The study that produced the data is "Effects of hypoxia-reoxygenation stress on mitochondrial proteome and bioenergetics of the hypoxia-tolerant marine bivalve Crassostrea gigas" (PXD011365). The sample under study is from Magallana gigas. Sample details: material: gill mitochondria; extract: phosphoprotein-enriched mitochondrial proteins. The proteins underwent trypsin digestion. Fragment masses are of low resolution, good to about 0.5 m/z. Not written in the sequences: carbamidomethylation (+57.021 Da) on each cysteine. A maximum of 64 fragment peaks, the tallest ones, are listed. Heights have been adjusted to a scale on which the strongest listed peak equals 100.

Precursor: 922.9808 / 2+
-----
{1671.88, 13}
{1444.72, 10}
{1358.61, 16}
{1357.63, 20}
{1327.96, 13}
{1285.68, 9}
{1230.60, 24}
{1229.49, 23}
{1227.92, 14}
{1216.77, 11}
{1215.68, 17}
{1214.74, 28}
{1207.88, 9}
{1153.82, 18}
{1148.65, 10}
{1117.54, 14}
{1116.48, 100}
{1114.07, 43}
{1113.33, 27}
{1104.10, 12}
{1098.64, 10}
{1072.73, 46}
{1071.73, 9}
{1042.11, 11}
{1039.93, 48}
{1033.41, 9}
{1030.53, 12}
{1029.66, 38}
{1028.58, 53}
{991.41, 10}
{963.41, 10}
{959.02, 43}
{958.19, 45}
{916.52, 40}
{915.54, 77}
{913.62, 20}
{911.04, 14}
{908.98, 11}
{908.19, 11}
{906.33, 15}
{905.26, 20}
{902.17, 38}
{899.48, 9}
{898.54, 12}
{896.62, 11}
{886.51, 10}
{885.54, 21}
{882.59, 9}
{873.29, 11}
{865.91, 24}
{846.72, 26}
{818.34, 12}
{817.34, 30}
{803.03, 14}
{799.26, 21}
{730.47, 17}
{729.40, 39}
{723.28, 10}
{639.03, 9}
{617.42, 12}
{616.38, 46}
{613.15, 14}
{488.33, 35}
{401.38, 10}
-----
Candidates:
1) TAEEEAWIWLQSLIR (confidence 99%)
Calculated monoisotopic mass: 1843.9468 Da | Error: +0.1 ppm | Backbone bonds with an ion: 8 of 14 | Order not shown by the fragments: T1-E5, L13-R15
Peak labels: y(3) (401.38), y(4) (488.33), y(5) (616.38), y(6) (729.40), y(7) (915.54), y(8) (1028.58), y(9) (1214.74), y(10) (1285.68), b(7) (817.34), b(9) (1116.48), b(10) (1229.49), b(11) (1357.63), b(12) (1444.72), y(7)-NH3 (898.54), b(6)-H2O (613.15), b(7)-H2O (799.26), y(5) 13C (617.42), y(6) 13C (730.47), b(7) 13C (818.34), y(7) 13C (916.52), y(8) 13C (1029.66), b(9) 13C (1117.54), y(9) 13C (1215.68), b(11) 13C (1358.61)